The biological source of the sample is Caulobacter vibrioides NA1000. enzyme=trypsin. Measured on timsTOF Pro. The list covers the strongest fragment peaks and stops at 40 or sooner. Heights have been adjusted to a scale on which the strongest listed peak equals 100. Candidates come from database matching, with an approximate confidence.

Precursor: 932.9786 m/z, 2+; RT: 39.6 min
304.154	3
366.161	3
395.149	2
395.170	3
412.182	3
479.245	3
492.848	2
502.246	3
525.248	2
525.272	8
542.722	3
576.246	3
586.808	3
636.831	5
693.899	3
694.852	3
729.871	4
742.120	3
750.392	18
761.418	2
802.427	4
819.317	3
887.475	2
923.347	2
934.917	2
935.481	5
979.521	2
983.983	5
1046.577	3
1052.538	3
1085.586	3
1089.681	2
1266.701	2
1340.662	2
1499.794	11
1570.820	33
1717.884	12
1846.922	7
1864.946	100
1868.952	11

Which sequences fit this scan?
NPAELPHKDLGVDIAFE - high

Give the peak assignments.
y3 = 366.161, y4 = 479.245, y12 = 1340.662, b4 = 412.182, b5 = 525.272, b8 = 887.475, b11++ = 586.808, b14 = 1499.794, b14++ = 750.392, b15 = 1570.820, b16 = 1717.884, b4-NH3 = 395.149, prec = 1864.946

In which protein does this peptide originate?
Glyceraldehyde 3-phosphate dehydrogenase (CCNA_03358, A0A0H3CEP3), residues 81 to 97.

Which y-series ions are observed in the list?
y3, y4 and y12.

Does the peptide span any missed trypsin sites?
Missed sites: 1, after K8.